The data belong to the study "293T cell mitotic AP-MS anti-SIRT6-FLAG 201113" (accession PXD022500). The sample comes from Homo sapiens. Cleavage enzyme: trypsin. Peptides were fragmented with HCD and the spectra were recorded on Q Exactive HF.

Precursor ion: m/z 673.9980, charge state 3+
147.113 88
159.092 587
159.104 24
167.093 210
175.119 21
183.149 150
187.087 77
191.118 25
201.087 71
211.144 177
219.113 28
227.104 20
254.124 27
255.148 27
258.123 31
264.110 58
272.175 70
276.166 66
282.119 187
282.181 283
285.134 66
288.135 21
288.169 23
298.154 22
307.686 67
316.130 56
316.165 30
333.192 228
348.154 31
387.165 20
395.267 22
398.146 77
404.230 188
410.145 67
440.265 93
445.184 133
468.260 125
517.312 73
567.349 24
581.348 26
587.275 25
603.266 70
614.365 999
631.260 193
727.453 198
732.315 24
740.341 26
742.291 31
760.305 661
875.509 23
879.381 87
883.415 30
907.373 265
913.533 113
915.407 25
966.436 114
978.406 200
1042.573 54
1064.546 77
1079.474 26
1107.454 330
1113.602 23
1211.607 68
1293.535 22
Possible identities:
* (cam)-HSYWEFAEWIPLAWK | 50%
* H(cam)SYWEFAEWIPLAWK | 20%
* none of these | 30%
Too few site-determining ions to place the modification firmly.
Precursor neutral mass: 2018.972 Da
Ions assigned, assuming the first: 147.113 y1; 333.192 y2; 404.230 y3; 517.312 y4; 614.365 y5; 307.686 y5^2; 727.453 y6; 913.533 y7; 1042.573 y8; 1113.602 y9; 282.119 b2; 445.184 b3; 631.260 b4; 316.130 b4^2; 760.305 b5; 907.373 b6; 978.406 b7; 1107.454 b8; 1293.535 b9; 316.165 y2-NH3; 264.110 b2-H2O; 742.291 b5-H2O; 167.093 a1; 254.124 a2; 603.266 a4; 732.315 a5; 879.381 a6; 183.149 int(IP-CO); 191.118 int(FA-CO); 201.087 int(AE); 211.144 int(IP); 219.113 int(FA); 258.123 int(AW); 282.181 int(PLA); 348.154 int(EFA); 387.165 int(AEW); 395.267 int(IPLA); 468.260 int(PLAW); 159.092 Imm-W